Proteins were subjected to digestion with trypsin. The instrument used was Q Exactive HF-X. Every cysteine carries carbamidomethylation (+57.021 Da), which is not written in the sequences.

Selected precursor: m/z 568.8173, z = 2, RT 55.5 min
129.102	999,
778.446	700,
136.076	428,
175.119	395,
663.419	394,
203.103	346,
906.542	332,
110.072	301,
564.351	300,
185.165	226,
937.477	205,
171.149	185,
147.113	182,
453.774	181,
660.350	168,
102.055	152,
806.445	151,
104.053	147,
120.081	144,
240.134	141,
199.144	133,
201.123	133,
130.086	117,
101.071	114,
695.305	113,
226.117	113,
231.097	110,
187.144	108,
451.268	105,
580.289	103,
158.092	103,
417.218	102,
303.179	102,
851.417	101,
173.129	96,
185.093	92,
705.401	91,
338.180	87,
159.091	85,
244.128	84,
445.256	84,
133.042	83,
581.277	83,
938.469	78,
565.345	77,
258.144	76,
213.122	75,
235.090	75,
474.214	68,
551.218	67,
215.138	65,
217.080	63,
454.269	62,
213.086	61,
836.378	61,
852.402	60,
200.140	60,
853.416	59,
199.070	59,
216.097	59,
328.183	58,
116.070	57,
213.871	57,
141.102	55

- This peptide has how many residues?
  The peptide has 9 residues.

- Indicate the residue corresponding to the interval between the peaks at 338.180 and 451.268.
  Spacing 113.088 -> leucine or isoleucine (L/I), residue mass 113.084.

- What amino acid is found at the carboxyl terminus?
  R, arginine.

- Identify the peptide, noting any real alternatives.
  1. TEKDVLLYR (prob. 99%)

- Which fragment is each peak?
  immonium E at 102.055; immonium Y at 136.076; y1-NH3 at 158.092; y1 at 175.119; a2 at 203.103; b2-H2O at 213.086; b2 at 231.097; y2 at 338.180; y7-NH3++ at 445.256; y3 at 451.268; y7++ at 453.774; b4 at 474.214; y4 at 564.351; y5 at 663.419; y6 at 778.446; y7 at 906.542